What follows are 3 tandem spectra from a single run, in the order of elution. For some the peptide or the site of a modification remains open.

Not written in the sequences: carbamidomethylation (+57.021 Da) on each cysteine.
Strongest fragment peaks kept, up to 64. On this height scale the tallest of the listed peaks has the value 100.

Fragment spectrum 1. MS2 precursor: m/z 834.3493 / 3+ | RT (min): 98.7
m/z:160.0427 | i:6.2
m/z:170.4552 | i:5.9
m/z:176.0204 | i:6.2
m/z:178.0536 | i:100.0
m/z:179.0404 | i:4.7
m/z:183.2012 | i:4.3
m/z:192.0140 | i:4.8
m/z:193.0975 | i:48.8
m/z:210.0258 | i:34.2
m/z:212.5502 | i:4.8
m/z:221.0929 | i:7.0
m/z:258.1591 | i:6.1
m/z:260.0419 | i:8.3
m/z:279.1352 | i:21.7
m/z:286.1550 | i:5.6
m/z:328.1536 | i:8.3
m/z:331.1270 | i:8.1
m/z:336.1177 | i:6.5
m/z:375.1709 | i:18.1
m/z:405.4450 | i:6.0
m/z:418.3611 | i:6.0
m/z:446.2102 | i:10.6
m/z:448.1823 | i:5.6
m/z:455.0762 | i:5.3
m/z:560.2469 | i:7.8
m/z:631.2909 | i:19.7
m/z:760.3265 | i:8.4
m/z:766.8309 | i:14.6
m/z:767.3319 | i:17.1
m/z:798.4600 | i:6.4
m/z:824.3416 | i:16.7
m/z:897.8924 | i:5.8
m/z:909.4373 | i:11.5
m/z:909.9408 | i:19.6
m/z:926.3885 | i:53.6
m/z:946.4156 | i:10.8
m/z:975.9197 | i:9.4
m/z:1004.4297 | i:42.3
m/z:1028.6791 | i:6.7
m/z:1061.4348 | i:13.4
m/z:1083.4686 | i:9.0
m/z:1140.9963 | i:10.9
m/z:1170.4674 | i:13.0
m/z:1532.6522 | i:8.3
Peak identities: none
Suggested sequence: none found

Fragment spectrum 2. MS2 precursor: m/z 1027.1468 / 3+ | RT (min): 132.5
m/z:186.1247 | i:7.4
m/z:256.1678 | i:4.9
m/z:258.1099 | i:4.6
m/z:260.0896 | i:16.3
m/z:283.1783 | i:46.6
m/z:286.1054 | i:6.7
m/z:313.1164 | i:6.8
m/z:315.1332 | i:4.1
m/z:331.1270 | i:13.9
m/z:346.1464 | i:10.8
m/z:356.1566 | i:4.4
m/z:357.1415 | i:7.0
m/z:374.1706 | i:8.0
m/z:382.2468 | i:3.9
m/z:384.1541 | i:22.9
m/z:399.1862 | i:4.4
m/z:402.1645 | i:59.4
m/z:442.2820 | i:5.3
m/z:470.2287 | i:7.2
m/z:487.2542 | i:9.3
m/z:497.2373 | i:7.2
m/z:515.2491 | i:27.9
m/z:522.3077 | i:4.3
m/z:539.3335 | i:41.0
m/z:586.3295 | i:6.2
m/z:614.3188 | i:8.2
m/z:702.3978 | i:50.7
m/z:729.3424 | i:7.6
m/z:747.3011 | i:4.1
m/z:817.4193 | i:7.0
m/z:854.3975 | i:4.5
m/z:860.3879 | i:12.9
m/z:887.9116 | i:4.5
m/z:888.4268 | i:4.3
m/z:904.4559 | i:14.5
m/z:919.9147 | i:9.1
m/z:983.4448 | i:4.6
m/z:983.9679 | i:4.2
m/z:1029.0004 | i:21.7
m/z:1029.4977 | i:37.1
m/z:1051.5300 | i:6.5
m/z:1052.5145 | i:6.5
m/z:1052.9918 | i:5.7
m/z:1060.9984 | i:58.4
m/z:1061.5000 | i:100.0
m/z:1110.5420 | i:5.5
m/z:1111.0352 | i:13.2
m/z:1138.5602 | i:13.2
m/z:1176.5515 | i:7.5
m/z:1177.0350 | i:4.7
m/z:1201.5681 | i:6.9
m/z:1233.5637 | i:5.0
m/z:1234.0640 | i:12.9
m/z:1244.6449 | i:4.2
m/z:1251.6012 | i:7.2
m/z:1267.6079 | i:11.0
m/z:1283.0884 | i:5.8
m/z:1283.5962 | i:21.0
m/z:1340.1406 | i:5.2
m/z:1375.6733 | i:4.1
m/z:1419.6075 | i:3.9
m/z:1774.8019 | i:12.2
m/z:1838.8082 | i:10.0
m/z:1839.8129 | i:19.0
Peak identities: none
Suggested sequence: unknown

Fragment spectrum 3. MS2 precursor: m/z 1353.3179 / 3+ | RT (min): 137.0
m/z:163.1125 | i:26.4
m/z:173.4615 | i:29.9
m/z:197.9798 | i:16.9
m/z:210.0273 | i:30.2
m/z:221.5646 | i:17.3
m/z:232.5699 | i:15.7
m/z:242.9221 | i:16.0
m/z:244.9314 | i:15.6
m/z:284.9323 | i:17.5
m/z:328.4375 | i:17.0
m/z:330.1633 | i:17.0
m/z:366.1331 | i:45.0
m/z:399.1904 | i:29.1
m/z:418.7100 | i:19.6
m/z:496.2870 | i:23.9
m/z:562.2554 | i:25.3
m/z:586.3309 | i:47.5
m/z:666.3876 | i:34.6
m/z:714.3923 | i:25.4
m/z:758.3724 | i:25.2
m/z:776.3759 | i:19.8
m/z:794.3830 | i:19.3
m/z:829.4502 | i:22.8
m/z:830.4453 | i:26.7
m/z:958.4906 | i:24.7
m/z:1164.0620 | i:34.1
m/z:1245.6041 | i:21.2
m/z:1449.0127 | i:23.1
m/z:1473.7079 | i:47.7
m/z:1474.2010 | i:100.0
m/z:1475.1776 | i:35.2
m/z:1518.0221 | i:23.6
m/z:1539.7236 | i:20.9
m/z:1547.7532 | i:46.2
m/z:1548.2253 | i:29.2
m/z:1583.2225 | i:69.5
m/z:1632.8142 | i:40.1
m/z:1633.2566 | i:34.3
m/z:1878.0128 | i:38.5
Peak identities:
496.2870,y4
666.3876,y6 +GL
829.4502,y7 +Y
958.4906,y8 +E
1164.0620,y20^2
1245.6041,y21^2 +Y
1474.2010,y26^2
1547.7532,y27^2 +F
1583.2225,y28^2 +A
1632.8142,y29^2 +V
366.1331,b3 +YSD
794.3830,b7
562.2554,b5-18
776.3759,b7-18
Suggested sequence: YSDLTTLVAFPSSSVYPTKDEEN(+0.98)NPLETEYGLSVYK
Estimated probability: 55%
Other contenders: YSDLTTLVAFPSSSVYPTKDEENN(+0.98)PLETEYGLSVYK (25%)
Localization is not certain.

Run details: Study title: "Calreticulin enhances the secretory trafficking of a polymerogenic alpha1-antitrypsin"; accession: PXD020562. Species: Homo sapiens. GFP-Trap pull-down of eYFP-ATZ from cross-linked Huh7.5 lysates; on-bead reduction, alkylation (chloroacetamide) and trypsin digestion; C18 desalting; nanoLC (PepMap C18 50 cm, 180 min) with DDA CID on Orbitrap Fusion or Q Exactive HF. Conditions of this sample: strain: Huh7.5; material: hepatoma cells; treatment: transfected with eYFP-ATZ; extract: GFP-Trap pull-down of eYFP-ATZ. Protease: trypsin. Ions fragmented via HCD.